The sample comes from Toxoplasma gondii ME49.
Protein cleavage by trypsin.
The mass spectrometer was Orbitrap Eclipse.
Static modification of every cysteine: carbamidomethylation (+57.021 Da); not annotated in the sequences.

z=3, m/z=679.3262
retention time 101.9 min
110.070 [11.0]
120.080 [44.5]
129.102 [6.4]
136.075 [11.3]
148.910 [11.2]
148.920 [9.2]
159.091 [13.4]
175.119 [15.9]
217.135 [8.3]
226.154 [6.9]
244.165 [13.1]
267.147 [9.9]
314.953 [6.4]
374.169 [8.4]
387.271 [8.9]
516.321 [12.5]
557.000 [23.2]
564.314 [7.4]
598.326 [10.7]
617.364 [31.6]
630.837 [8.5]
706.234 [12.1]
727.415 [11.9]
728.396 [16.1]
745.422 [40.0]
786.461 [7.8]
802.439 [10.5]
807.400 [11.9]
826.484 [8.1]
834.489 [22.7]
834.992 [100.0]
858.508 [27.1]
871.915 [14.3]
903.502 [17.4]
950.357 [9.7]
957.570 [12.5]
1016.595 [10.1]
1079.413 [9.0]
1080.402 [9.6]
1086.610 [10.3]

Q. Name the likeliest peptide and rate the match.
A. MTDNEDPFEVLQTEIVR
P(correct): 0.99
Next best: none close

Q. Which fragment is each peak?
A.
ion	m/z
y(1)	175.119
y(3)	387.271
y(4)	516.321
y(5)	617.364
y(6)	745.422
y(7)	858.508
y(8)	957.570
y(9)	1086.610
b(6)	706.234
b(8)	950.357
b(9)	1079.413
y(6)-H2O	727.415
y(6)-NH3	728.396
internal PFE	374.169
immonium F	120.080

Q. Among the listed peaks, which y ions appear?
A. y1, y3, y4, y5, y6, y7, y8 and y9.

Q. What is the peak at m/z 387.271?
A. The ion y(3) accounts for m/z 387.271: the last 3 residues (IVR), charge 1+.

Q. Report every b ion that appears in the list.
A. b6, b8 and b9.